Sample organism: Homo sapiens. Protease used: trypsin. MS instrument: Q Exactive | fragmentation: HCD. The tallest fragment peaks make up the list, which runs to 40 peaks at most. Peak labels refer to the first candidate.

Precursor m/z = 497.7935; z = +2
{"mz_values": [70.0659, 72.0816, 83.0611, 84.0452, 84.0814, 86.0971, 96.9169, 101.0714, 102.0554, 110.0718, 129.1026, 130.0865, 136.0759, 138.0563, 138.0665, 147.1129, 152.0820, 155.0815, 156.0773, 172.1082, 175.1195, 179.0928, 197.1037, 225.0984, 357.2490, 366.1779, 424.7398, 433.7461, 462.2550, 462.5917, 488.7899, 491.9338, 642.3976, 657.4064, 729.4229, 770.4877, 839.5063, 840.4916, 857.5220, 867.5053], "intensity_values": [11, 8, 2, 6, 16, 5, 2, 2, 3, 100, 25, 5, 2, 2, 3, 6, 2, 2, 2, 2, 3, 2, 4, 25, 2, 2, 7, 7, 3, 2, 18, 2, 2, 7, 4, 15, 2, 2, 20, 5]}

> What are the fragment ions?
{"y1": 147.1129, "y3": 357.2490, "y6": 657.4064, "y7": 770.4877, "y8": 857.5220, "b2": 225.0984, "b8++": 424.7398, "y1-H2O": 129.1026, "y1-NH3": 130.0865, "y8-H2O": 839.5063, "y8-NH3": 840.4916, "a2": 197.1037, "prec-H2O++": 488.7899, "imm(P)": 70.0659, "imm(K-NH3)": 84.0814, "imm(L/I)": 86.0971, "imm(H)": 110.0718}

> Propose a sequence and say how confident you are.
* HSLSGRPLK (high)

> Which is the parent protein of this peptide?
Heterogeneous nuclear ribonucleoprotein M (HNRNPM, P52272), residues 135 to 143.